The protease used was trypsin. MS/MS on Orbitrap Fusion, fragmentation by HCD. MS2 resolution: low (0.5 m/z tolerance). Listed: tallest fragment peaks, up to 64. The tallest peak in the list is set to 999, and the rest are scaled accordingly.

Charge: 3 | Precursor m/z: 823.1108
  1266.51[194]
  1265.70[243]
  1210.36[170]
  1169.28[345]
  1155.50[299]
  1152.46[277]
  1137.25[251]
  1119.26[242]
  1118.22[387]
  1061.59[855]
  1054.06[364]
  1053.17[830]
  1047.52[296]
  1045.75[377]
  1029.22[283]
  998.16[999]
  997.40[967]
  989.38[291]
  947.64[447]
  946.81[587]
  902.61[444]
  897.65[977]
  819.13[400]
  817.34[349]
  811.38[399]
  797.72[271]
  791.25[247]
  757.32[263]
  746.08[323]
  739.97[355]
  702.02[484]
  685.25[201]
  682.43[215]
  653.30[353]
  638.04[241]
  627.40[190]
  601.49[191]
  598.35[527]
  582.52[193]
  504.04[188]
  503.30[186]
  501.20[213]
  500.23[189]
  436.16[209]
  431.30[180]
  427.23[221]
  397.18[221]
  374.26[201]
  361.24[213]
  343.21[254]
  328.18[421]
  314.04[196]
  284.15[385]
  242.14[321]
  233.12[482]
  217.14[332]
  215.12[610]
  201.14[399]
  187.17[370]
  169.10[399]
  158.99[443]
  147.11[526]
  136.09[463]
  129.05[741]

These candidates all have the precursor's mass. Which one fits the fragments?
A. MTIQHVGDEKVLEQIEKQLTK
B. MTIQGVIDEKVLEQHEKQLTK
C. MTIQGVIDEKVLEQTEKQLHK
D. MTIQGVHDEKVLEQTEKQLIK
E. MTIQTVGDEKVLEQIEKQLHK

Which one? E, MTIQTVGDEKVLEQIEKQLHK. For the b and y ions, the match counts are 8 for A, 9 for B, 9 for C, 7 for D and 15 for E.

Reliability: 99%
Matched peaks: [(129.05, "y1-H2O"), (147.11, "y1"), (215.12, "b2-H2O"), (233.12, "b2"), (284.15, "y2"), (328.18, "b3-H2O"), (397.18, "y3"), (653.30, "y5"), (746.08, "y19 3+"), (811.38, "y13 2+"), (817.34, "precursor-H2O 3+"), (897.65, "y15 2+"), (946.81, "y16 2+"), (997.40, "y17 2+"), (1061.59, "y18 2+"), (1118.22, "y19 2+"), (1152.46, "y9 or b20-H2O 2+"), (1265.70, "y10"), (1266.51, "y10 isotope")]